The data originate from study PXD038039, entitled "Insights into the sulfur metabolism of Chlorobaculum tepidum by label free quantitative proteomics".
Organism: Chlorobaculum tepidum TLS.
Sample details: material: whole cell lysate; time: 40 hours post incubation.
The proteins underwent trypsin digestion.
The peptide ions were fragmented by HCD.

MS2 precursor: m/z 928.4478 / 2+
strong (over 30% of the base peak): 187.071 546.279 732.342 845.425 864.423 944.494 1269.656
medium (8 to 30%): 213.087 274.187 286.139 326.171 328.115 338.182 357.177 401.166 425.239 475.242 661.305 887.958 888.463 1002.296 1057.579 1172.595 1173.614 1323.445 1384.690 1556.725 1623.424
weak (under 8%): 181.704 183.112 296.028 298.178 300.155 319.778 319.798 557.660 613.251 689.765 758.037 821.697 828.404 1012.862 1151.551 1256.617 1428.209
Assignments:
338.182: y2
475.242: y3
546.279: y4
661.305: y5
732.342: y6
845.425: y7
944.494: y8
1057.579: y9
1172.595: y10
1269.656: y11
1384.690: y12
1556.725: y14
187.071: b2
300.155: b3
357.177: b4
828.404: y7-NH3
213.087: DP internal
286.139: LGD internal
326.171: PDI internal
328.115: DDP internal
401.166: LGDD internal
425.239: PDIV internal
Putative peptide: DALGDDPDIVIADAHYR
Estimated confidence: confident
Modified residues: none
Formula: C80H122N22O29
Mass error: +3.4 ppm
Explained intensity: 73%
Protein: Ferrous iron transport protein B (feoB-1, Q8KBP3)
Taxon: Chlorobaculum tepidum
Observed mass: 1854.881 Da
Cleavage: one end was not made by the enzyme
Order not shown by the fragments: D1-A2, Y16-R17